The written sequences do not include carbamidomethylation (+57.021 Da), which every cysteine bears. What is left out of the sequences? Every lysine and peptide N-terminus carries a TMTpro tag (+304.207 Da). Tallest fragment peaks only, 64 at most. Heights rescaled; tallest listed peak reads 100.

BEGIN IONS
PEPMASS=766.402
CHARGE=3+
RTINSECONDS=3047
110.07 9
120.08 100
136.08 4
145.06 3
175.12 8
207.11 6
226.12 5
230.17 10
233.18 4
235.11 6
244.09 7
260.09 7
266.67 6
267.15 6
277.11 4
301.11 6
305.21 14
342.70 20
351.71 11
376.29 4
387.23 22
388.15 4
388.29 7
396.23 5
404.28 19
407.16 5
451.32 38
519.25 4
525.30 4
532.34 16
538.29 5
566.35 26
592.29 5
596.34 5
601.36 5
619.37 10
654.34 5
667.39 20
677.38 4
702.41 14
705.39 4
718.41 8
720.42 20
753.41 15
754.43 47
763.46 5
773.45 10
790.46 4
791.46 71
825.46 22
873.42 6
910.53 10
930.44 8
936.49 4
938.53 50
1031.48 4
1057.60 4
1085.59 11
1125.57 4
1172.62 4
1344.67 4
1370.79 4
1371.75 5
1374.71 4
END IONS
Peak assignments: y1 +K (451.32), y2 +D (566.35), y3 +T (667.39), y4 +S (754.43), y5 +A (825.46), y8 +GDQ (1125.57), b1 +V (404.28), b2 +Q (532.34), b3 +S (619.37), b4 +T (720.42), b5 +A (791.46), b6 +F (938.53), b7 +F (1085.59), b8 +S (1172.62), b10 +GD (1344.67), y6-NH3 (936.49), b3-H2O (601.36), b4-H2O (702.41), b5-H2O (773.45), a1 (376.29), a5 (763.46), a6 (910.53), a7 (1057.60), int SG (145.06), int FS-CO (207.11), int FS (235.11), int DQ (244.09), int SGD (260.09), int GDQ (301.11), int SGDQ (388.15), int FSGD (407.16), imm F (120.08), whole tag (305.21)
Best match: VQSTAFFSGDQASTDK (prob. 99%)
Modified residues: only the fixed ones
Elemental formula: C88[13C]14H159N21[15N]4O34
Theoretical neutral mass: 2296.1832 Da
Backbone bonds with an ion: 14 of 15
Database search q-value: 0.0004
Protein match: Ribonuclease H2 subunit B (RNASEH2B, Q5TBB1)
Residues: 189-204
Order not fixed by the main ion series: G9-D10

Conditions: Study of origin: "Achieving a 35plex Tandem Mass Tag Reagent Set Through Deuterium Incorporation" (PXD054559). Organism(s): Homo sapiens. Sample details: material: cells. The proteins underwent trypsin digestion. Which fragmentation method? HCD.